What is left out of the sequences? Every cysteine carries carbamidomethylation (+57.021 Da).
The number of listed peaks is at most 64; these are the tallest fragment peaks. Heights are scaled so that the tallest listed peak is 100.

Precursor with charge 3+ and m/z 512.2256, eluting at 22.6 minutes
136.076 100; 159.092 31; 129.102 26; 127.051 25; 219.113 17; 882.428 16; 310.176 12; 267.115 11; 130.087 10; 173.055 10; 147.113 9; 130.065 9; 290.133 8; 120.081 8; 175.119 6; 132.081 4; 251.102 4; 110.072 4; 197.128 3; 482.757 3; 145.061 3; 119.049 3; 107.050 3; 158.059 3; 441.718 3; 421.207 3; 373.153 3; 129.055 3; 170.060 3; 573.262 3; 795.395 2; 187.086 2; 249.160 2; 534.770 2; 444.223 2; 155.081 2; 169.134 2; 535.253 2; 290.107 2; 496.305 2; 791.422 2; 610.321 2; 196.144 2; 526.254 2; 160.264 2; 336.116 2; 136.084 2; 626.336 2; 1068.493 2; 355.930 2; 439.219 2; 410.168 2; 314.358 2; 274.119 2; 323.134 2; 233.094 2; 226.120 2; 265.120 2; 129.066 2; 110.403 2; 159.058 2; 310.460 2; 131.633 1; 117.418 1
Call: GDYMWSNNKEYK
ID confidence: 0.99
Monoisotopic mass: 1533.6558 Da; Precursor error: -0.6 ppm; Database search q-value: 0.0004; Taxon: Salmo salar; Neutral mass: 1533.655 Da; Order not shown by the fragments: G1-D2, N7-K9
Marked peaks:
* 136.08 = imm Y
* 159.09 = imm W
* 129.10 = y1-H2O
* 882.43 = y7
* 310.18 = y2
* 130.09 = y1-NH3
* 173.06 = b2
* 147.11 = y1
* 145.06 = a2
* 441.72 = y7²⁺
* 421.21 = y3-H2O
* 795.40 = y6
* 535.25 = internal-NKEY
* 526.25 = y8-NH3²⁺
* 336.12 = b3
* 1068.49 = y8
* 439.22 = y3
* 274.12 = internal-WS

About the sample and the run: Sample origin: Salmo salar. Sample details: material: skin mucus; time: 7 weeks of feeding. Proteins were subjected to digestion with trypsin. Instrument used: Q Exactive. Fragmentation used: HCD.